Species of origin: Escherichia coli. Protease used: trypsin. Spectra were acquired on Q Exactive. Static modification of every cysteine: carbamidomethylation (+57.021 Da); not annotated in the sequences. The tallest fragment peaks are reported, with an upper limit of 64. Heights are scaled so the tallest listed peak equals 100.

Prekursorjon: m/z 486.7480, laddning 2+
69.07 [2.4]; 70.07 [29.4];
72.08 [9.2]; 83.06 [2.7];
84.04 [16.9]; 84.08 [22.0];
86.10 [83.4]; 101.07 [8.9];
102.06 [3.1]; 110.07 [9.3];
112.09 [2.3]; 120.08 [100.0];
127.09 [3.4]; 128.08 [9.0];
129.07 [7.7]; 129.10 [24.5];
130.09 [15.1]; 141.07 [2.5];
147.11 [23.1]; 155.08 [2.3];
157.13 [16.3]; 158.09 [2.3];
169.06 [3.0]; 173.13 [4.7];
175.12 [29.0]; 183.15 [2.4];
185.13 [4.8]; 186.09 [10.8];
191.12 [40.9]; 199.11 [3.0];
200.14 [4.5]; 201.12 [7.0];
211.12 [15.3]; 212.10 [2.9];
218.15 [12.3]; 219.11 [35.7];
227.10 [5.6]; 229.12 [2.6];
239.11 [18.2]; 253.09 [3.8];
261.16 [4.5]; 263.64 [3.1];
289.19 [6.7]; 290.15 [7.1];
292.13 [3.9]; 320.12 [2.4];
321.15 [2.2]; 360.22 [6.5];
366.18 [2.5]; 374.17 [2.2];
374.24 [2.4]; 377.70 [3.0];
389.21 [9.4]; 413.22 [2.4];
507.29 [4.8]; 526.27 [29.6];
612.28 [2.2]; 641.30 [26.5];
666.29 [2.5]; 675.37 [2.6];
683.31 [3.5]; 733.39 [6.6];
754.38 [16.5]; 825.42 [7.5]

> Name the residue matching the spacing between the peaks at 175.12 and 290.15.
Observed difference: 115.03. Matching residue: aspartate (D). Residue mass: 115.03.

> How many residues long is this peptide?
8 residues in total.

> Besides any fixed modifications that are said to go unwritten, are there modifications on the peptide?
No modifications to list.

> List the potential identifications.
FAIDHVDR (firm, 99%)

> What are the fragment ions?
72.08 = Imm-V | 86.10 = Imm-L/I | 110.07 = Imm-H | 112.09 = Imm-R-NH3 | 120.08 = Imm-F | 157.13 = internal AI-CO | 158.09 = y1-NH3 | 175.12 = y1 | 185.13 = internal AI | 191.12 = a2 | 201.12 = internal ID-CO | 219.11 = b2 | 229.12 = internal ID | 253.09 = internal DH | 263.64 = y4^2 | 290.15 = y2 | 321.15 = y5^2 | 366.18 = internal IDH | 377.70 = y6^2 | 389.21 = y3 | 413.22 = y7^2 | 526.27 = y4 | 641.30 = y5 | 754.38 = y6 | 825.42 = y7

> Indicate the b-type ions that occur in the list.
b2.

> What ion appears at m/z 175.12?
The ion observed at m/z 175.12 is y1. It represents the last residue (R), charge 1+.

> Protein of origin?
Putative 2-dehydro-3-deoxy-D-gluconate aldolase YagE (yagE, P75682), residues 67 to 74.

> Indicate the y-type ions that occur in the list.
y1, y2, y3, y4, y5, y6 and y7.